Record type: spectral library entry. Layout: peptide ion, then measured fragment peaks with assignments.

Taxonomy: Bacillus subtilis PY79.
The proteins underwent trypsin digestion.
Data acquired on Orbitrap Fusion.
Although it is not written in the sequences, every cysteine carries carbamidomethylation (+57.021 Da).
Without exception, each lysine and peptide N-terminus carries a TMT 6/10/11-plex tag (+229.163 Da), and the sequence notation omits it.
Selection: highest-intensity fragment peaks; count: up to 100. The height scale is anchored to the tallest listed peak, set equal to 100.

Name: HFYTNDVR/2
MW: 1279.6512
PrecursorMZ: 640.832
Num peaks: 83
110.071 6 imm(H)
120.081 2 imm(F)
136.076 3 imm(Y)
142.098 2
158.092 3 y1-NH3+
159.133 2
171.076 1
175.119 12 y1+
176.160 7
178.235 4
180.077 1
188.160 7
189.066 1
192.077 1
199.072 1
210.101 2
229.167 1
230.170 44 whole tag
235.083 3
239.151 1
248.181 4
252.109 3
256.177 1 y2-H2O+
257.161 4 y2-NH3+
259.264 100
273.213 1
274.188 43 y2+
283.144 1
285.136 2
313.115 3 TND-H2O internal
315.264 3
325.187 1
331.126 1 TND internal
339.235 6 a1+
344.214 1
367.230 12 b1+
371.200 1 y3-H2O+
376.277 11
417.200 2
433.299 1
445.263 1
445.298 1
450.255 1
459.315 1
473.332 2
475.345 6
486.303 2 a2+
494.190 1 YTND internal
504.243 2 b6++
514.299 9 b2+
519.239 1
542.353 1
546.329 1
574.372 1
574.415 3
602.374 2
605.350 4
608.326 1
608.869 9
619.378 2
632.367 1
649.366 2 a3+
671.396 2
677.362 3 b3+
713.332 1
714.914 1
767.369 3 y6+
773.445 1
778.413 2 b4+
790.470 1
797.520 1
849.354 1
892.455 2 b5+
914.438 8 y7+
990.446 1 b6-NH3+
992.529 3
1007.481 11 b6+
1051.573 2
1052.561 1
1058.604 7
1105.500 3
1105.623 1
1122.532 18
Estimated confidence: very high

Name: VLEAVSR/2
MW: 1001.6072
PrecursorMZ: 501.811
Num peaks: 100
110.071 5
112.087 3 imm(R-NH3)
115.087 2
116.071 3
120.081 3
136.076 3
143.118 2
150.096 2
150.114 3
150.125 1
158.093 8 y1-NH3+
159.133 1
171.113 2
175.119 25 y1+
176.160 6
178.231 5
188.160 6
201.087 1
202.119 1
215.139 1
227.114 1
229.167 2
230.170 57 whole tag
243.134 5
245.125 10 y2-NH3+
247.197 1
248.181 7
257.268 87
258.145 1 AVS internal
259.262 100
259.274 81
259.289 4
262.151 4 y2+
289.208 2
295.204 2
300.156 1 EAV internal
301.244 13 a1+
313.244 1
314.172 8 LEA internal
315.260 5
329.239 16 b1+
343.255 8
344.194 2 y3-NH3+
359.256 3
376.277 9
385.246 3
395.248 16
403.761 1
413.240 4 LEAV internal
414.329 1 a2+
415.231 1 y4-NH3+
416.264 1
416.765 4
432.258 15 y4+
432.293 1
433.298 13
442.324 13 b2+
445.280 2
456.282 3
456.340 2
473.293 1
480.317 1
484.278 1
492.807 7 precursor-H2O++
515.302 2
543.372 4 a3+
548.326 6
561.301 5 y5+
571.367 50 b3+
575.400 2
614.409 4 a4+
628.388 1
631.357 5
642.404 51 b4+
646.400 2
648.392 2
656.373 2 y6-H2O+
657.362 1 y6-NH3+
660.408 1
661.410 7
674.385 22 y6+
713.477 3 a5+
721.433 2
732.425 1
741.474 15 b5+
760.423 1
773.454 9
774.498 2
800.506 2 a6+
809.456 2
826.480 3
827.467 16
828.499 5 b6+
830.517 4
844.489 74
846.517 13
901.665 1
915.557 2
917.546 2
969.538 2
Estimated confidence: very high

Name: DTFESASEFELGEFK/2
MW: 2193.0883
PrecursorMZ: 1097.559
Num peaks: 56
110.071 1
120.081 3 imm(F)
175.119 2
176.160 4
178.235 3
188.160 4
217.083 1 ES internal
230.171 24 whole tag
248.181 2
249.124 1 TF internal
259.268 100
273.213 4
277.119 1 FE internal
317.258 1
345.198 13 b1+
364.151 1 FES internal
365.219 2
376.277 12 y1+
402.219 2
418.251 6 a2+
428.235 1 b2-H2O+
446.246 10 b2+
521.293 1
523.346 12 y2+
549.289 1
551.279 1
565.320 6 a3+
575.305 1 b3-H2O+
586.342 1
593.316 7 b3+
652.389 3 y3+
694.363 7 a4+
709.411 11 y4+
722.359 15 b4+
781.395 3 a5+
791.382 3 b5-H2O+
809.391 10 b5+
822.495 7 y5+
852.434 3 a6+
862.417 2 b6-H2O+
880.429 7 b6+
933.527 1 y6-H2O+
939.467 3 a7+
949.447 2 b7-H2O+
951.538 3 y6+
967.459 7 b7+
1068.507 3
1078.493 3 b8-H2O+
1215.583 1 a9+
1227.651 1 y8+
1243.572 4 b9+
1314.680 3 y9+
1344.622 1 a10+
1372.616 4 b10+
1472.759 1 y11+
2175.086 3
Estimated confidence: high